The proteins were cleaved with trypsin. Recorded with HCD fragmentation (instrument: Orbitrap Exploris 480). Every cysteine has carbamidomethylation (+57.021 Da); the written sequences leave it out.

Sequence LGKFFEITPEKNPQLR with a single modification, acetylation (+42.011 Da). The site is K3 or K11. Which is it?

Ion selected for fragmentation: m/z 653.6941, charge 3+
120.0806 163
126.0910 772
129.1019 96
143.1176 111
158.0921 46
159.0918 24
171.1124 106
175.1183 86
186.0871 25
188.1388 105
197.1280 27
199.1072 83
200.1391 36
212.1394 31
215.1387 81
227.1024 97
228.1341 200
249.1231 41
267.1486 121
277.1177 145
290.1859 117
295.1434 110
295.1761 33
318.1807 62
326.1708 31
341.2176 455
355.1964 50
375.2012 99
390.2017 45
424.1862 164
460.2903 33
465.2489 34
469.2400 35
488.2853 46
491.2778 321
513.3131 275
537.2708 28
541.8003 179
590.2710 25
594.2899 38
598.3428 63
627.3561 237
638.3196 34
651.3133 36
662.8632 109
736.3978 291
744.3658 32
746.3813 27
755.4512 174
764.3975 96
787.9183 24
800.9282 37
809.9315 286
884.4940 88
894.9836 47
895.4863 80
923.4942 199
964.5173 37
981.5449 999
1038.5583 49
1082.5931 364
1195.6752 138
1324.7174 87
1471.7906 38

The residue carrying it is K3: LGK[+42.0106]FFEITPEKNPQLR. Modification at K3 explains b3 at 341.2176, y8 at 981.5449 and y9 at 1082.5931; modification at K11 does not.

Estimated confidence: probable
Peak assignments: 120.0806 is imm F | 126.0910 is imm K(ac)-NH3 | 143.1176 is a2 | 158.0921 is y1-NH3 | 171.1124 is b2 | 175.1183 is y1 | 197.1280 is internal-IT-H2O | 199.1072 is internal-TP | 200.1391 is internal-GK[+42.0106]-CO | 215.1387 is internal-IT | 227.1024 is internal-PE | 228.1341 is internal-GK[+42.0106] | 249.1231 is internal-FE-CO | 267.1486 is internal-FF-CO | 277.1177 is internal-FE | 295.1434 is internal-FF | 318.1807 is b5^2+ | 341.2176 is b3 | 355.1964 is internal-PEK | 375.2012 is internal-GK[+42.0106]F | 390.2017 is internal-FEI | 424.1862 is internal-FFE | 460.2903 is a4 | 465.2489 is internal-K[+42.0106]FF | 469.2400 is internal-PEKN | 488.2853 is b4 | 491.2778 is y8^2+ | 513.3131 is y4 | 537.2708 is internal-FFEI | 541.8003 is y9^2+ | 594.2899 is internal-K[+42.0106]FFE | 598.3428 is y10^2+ | 627.3561 is y5 | 662.8632 is y11^2+ | 736.3978 is y12^2+ | 746.3813 is b6-H2O | 755.4512 is y6 | 764.3975 is b6 | 800.9282 is y13-H2O^2+ | 809.9315 is y13^2+ | 884.4940 is y7 | 894.9836 is y14^2+ | 895.4863 is y14^2+ M+1 | 923.4942 is y15^2+ | 964.5173 is y8-NH3 | 981.5449 is y8 | 1082.5931 is y9 | 1195.6752 is y10 | 1324.7174 is y11 | 1471.7906 is y12